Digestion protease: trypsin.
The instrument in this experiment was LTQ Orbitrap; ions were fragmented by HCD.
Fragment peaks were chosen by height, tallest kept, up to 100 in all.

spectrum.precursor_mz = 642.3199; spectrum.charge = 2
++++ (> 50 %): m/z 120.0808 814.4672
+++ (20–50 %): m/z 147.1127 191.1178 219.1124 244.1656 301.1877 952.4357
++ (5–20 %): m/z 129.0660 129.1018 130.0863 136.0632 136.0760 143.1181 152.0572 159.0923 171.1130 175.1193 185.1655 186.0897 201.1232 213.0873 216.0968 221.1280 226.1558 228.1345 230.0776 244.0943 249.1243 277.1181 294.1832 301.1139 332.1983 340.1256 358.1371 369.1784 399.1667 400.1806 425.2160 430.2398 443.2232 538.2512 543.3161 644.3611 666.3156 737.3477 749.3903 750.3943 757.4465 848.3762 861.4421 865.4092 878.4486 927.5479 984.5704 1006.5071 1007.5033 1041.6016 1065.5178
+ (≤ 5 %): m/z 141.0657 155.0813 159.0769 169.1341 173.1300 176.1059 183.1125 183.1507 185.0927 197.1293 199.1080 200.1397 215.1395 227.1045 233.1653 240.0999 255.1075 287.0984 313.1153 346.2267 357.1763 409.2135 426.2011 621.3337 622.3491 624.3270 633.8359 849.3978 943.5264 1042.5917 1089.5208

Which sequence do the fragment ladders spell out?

The uncharged mass of the precursor at m/z 642.3199 (2+) is 1282.625 Da.

The y series goes from the C-terminus, and its starting value is water plus a proton (19.018):
y1 147.1127: +128.0949 = K
y2 294.1832: +147.0705 = F
y3 409.2135: +115.0303 = D
y4 538.2512: +129.0377 = E
y5 666.3156: +128.0644 = Q
y6 737.3477: +71.0321 = A
y7 865.4092: +128.0615 = Q
y8 952.4357: +87.0265 = S
y9 1065.5178: +113.0821 = L/I
The last y ion falls 218.11 short of MH+, which corresponds to a gap that could be A + F

b ladder, read from the N-terminal end, beginning with a proton (1.007):
b2 219.1124: +218.1051 = a gap that could be A + F
b3 332.1983: +113.0859 = L/I

Partial sequence: <218.1051>LSQAQEDFK. Leu and Ile weigh the same, so both are written L.

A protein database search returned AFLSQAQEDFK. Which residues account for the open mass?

The gap of 218.1051 is AF, calculated 218.106.
The peptide's calculated mass is 1282.619 Da.

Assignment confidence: 0.99
Peaks accounted for: immonium F 120.08 | y1-H2O+ 129.10 | y1-NH3+ 130.09 | y1+ 147.11 | a2+ 191.12 | b2+ 219.11 | y2+ 294.18 | b3+ 332.20 | y6++ 369.18 | y3+ 409.21 | y4+ 538.25 | y5+ 666.32 | y6+ 737.35 | y7-NH3+ 848.38 | y7+ 865.41 | y8+ 952.44 | y9+ 1065.52